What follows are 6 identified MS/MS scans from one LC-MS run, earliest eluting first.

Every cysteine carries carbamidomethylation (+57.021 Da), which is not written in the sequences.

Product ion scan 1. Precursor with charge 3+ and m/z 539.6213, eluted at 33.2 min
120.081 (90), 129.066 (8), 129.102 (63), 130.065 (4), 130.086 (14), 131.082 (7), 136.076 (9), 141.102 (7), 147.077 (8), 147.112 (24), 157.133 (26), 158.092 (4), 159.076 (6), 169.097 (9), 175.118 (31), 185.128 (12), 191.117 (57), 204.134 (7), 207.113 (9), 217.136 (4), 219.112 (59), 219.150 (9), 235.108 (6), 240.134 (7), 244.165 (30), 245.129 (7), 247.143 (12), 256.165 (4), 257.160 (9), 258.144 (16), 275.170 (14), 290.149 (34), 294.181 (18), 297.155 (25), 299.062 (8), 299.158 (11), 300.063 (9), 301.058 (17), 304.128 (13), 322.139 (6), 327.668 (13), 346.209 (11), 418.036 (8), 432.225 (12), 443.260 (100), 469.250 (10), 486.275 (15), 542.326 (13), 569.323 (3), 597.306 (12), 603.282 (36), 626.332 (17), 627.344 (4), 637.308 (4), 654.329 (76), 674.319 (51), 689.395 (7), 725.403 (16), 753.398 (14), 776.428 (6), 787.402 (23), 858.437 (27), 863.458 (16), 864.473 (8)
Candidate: RPASGQGVSSFVPAQK as its M+1 isotope (firm)
Formula: C70H114N22O22
Fragment assignments: 120.081: F immonium, 129.102: y1-H2O, 130.086: y1-NH3, 147.112: y1, 257.160: y2-H2O, 258.144: y2-NH3, 275.170: y2, 290.149: b6-H2O++, 297.155: int(PAQ), 299.158: b6++, 304.128: int(SSF-H2O), 322.139: int(SSF), 327.668: b7++, 346.209: y3, 443.260: y4, 469.250: b5, 542.326: y5, 597.306: b6, 626.332: a7, 637.308: b7-NH3, 654.329: b7, 689.395: y6, 725.403: a8, 753.398: b8, 776.428: y7, 863.458: y8

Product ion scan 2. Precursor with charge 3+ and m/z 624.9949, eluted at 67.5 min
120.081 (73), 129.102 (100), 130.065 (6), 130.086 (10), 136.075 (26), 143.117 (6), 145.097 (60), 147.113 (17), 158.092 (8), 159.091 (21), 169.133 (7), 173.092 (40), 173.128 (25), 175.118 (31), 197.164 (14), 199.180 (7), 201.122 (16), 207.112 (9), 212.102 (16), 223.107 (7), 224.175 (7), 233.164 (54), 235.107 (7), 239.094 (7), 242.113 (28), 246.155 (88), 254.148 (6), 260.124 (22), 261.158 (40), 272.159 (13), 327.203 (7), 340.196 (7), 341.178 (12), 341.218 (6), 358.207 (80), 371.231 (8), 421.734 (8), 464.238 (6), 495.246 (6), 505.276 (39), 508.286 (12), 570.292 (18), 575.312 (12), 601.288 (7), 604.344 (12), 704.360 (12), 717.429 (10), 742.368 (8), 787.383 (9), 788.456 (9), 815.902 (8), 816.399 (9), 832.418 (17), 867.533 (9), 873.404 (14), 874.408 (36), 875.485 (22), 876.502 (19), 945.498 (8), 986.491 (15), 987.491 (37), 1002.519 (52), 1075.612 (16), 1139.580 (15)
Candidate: KLFASWHGLQELTDAR as its M+1 isotope (firm)
Formula: C85H130N24O24
Fragment assignments: 120.081: F immonium, 158.092: y1-NH3, 159.091: W immonium, 175.118: y1, 223.107: y4-NH3++, 224.175: b2-H2O, 246.155: y2, 464.238: b8++, 495.246: y13+++, 570.292: y10++, 575.312: y5, 704.360: y6, 742.368: y13++, 815.902: y14++, 816.399: y14++ iso1, 832.418: y7, 945.498: y8, 1002.519: y9, 1139.580: y10

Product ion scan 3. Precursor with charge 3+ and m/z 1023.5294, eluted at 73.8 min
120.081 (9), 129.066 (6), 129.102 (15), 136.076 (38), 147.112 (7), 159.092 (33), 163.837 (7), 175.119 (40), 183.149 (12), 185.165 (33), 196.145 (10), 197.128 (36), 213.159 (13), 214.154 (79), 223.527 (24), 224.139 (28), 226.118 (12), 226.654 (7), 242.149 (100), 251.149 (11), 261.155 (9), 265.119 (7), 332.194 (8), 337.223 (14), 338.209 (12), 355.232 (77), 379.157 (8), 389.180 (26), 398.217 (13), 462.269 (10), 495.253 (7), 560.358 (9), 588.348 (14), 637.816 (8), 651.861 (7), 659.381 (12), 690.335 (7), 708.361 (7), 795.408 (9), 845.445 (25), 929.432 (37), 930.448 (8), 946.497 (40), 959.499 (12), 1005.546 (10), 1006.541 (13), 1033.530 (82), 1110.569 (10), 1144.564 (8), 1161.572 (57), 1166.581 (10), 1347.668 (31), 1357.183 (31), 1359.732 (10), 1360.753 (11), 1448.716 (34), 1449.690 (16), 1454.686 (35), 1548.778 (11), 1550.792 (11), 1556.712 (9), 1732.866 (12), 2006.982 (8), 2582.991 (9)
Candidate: QLLPLSSSVHSSVGQVTWQSTGEASNLVR as its M+1 isotope (good)
Formula: C132H215N39O45
Fragment assignments: 159.092: W immonium, 175.119: y1, 185.165: int(LV-CO), 213.159: int(LV), 214.154: a2, 224.139: b2-H2O, 242.149: b2, 337.223: b3-H2O, 338.209: b3-NH3, 355.232: b3, 588.348: y5, 659.381: y6, 845.445: y8, 946.497: y9, 1033.530: y10, 1144.564: y11-NH3, 1347.668: y12, 1357.183: y26++, 1448.716: y13, 1732.866: y16

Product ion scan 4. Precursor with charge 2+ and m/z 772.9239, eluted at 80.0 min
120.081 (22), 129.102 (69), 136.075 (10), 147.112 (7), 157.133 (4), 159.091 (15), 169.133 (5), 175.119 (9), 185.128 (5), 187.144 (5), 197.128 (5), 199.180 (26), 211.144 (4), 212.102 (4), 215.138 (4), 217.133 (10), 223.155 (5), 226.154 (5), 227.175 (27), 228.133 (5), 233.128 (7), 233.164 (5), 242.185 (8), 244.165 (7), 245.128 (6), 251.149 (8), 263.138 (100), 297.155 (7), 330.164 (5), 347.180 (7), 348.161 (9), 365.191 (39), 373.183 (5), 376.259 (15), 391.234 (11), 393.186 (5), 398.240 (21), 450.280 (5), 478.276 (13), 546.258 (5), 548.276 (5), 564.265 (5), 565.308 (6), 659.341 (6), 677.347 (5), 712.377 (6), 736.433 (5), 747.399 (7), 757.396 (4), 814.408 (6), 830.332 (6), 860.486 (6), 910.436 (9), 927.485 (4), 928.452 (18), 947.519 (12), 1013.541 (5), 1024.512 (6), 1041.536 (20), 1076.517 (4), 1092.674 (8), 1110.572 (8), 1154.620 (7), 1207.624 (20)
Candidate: LNHLSFSELLKPF (firm)
Formula: C74H113N17O19
Fragment assignments: 120.081: F immonium, 228.133: b2, 245.128: y2-H2O, 263.138: y2, 330.164: int(SEL), 347.180: b3-H2O, 365.191: b3, 391.234: y3, 450.280: a4, 478.276: b4, 565.308: b5, 712.377: b6, 910.436: b8-H2O, 928.452: b8, 1013.541: a9, 1024.512: b9-NH3, 1041.536: b9, 1154.620: b10

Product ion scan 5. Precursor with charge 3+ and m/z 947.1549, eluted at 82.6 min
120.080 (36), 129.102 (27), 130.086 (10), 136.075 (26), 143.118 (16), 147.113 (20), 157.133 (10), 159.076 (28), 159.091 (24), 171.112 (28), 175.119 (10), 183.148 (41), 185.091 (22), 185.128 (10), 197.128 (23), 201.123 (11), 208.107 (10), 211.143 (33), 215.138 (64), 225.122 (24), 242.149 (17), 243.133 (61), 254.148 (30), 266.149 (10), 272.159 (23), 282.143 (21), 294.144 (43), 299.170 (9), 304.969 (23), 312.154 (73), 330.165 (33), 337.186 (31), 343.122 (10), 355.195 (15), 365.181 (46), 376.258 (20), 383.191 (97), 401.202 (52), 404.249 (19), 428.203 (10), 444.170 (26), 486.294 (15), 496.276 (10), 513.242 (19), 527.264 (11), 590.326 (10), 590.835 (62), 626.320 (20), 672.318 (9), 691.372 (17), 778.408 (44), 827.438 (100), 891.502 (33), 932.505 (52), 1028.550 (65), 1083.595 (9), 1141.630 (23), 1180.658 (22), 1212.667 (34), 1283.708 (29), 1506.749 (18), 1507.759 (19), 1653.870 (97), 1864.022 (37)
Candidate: ELSALGSDTTPLPSWAALHLSTWGSLK as its M+1 isotope (firm)
Formula: C129H200N32O40
Fragment assignments: 129.102: y1-H2O, 130.086: y1-NH3, 143.118: int(LG-CO), 147.113: y1, 157.133: int(AL-CO), 159.076: int(SA), 159.091: W immonium, 171.112: int(LG), 183.148: int(PL-CO), 185.091: int(PS), 185.128: int(AL), 201.123: int(LS), 211.143: int(PL), 215.138: a2, 225.122: b2-H2O, 242.149: int(ALG), 243.133: b2, 254.148: int(LSA-H2O), 272.159: int(LSA), 312.154: b3-H2O, 330.165: b3, 337.186: y6-H2O++, 383.191: b4-H2O, 401.202: b4, 404.249: y4, 496.276: b5-H2O, 513.242: int(PSWAA), 590.326: y5, 691.372: y6, 778.408: y7, 827.438: y15++, 891.502: y8, 932.505: y17++, 1028.550: y9, 1141.630: y10, 1212.667: y11, 1283.708: y12, 1653.870: y15, 1864.022: y17

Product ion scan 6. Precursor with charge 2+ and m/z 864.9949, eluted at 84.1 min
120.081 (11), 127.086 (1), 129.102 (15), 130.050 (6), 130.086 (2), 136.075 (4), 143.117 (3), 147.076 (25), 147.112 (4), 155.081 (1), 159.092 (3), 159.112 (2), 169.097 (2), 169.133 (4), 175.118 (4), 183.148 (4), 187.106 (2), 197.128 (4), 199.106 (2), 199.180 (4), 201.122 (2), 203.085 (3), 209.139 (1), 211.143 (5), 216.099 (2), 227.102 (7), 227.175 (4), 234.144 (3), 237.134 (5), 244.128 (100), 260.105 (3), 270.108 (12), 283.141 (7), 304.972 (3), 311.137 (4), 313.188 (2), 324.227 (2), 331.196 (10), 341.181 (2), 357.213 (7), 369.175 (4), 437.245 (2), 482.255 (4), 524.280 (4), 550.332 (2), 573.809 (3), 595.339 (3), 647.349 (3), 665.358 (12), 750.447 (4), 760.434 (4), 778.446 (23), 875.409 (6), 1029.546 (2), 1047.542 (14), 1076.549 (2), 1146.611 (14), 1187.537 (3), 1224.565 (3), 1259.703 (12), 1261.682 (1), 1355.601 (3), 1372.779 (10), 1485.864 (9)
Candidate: HVSILDLPGDVLIIPQ (firm)
Formula: C80H133N19O23
Fragment assignments: 127.086: int(PG-CO), 130.050: y1-NH3, 147.076: y1, 155.081: int(PG), 159.112: int(VS-CO), 169.097: int(VS-H2O), 183.148: int(LP-CO), 187.106: int(VS), 199.180: int(IL-CO), 201.122: int(SI), 209.139: a2, 211.143: int(LP), 227.102: y2-NH3, 227.175: int(IL), 237.134: b2, 244.128: y2, 270.108: int(PGD), 324.227: int(IIP), 357.213: y3, 369.175: int(PGDV), 437.245: b4, 524.280: b10++, 550.332: b5, 573.809: b11++, 595.339: int(PGDVLI), 647.349: b6-H2O, 665.358: b6, 750.447: a7, 760.434: b7-H2O, 778.446: b7, 1047.542: b10, 1146.611: b11, 1259.703: b12, 1372.779: b13, 1485.864: b14

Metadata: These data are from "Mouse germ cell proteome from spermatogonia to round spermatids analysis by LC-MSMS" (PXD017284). In terms of species, the sample is from Mus musculus. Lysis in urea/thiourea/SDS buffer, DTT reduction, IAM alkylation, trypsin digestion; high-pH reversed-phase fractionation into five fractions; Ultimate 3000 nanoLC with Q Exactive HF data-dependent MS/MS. Sample details: material: male germ cells; fraction: fraction 5. Proteolytic enzyme: trypsin. Precursors were fragmented using HCD; instrument: Q Exactive HF.